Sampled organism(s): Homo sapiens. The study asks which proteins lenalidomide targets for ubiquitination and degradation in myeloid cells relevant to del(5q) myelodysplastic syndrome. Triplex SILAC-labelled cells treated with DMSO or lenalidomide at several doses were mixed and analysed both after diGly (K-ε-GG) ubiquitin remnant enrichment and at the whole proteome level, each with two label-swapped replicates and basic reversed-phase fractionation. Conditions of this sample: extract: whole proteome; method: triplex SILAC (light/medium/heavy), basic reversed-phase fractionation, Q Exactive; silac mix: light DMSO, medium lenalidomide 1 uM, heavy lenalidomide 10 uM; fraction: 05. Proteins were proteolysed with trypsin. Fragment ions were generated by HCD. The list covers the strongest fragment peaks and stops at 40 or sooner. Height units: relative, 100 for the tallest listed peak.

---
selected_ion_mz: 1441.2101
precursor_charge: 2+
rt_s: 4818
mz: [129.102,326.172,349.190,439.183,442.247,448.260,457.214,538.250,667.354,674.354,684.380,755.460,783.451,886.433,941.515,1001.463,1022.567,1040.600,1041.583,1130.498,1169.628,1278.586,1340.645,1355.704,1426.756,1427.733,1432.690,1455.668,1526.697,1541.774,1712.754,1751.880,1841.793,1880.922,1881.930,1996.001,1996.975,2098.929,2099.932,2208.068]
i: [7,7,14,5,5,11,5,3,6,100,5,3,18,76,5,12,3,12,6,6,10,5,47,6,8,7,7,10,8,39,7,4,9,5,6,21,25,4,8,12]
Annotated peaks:
349.190 → y3
448.260 → y4
674.354 → y6
886.433 → y8
1001.463 → y9
1130.498 → y10
1340.645 → y12
1455.668 → y13
1526.697 → y14
1712.754 → y15
1841.793 → y16
2098.929 → y19
684.380 → b6
783.451 → b7
941.515 → b9
1040.600 → b10
1169.628 → b11
1355.704 → b12
1426.756 → b13
1541.774 → b14
1751.880 → b16
1880.922 → b17
1996.001 → b18
2208.068 → b20
129.102 → y1-H2O
667.354 → b6-NH3
1022.567 → b10-H2O
755.460 → a7
1432.690 → prec-NH3 2+
326.172 → internal DPI
439.183 → internal PDPE
457.214 → internal PEVM
538.250 → internal PDPEV
1881.930 → b17 13C
2099.932 → y19 13C
Peptide call: VKVWGNVGTVEWADPIEDPDPEVMAK [0.99]
Modifications: none
Mass error: +1.8 ppm
Share of listed intensity explained: 92%
Protein: Heterogeneous nuclear ribonucleoprotein Q (SYNCRIP, O60506)
Species: Homo sapiens
Residues whose order the peaks leave open: V1-N6, G8-T9, P15-I16, P19-D20, P21-E22, M24-K26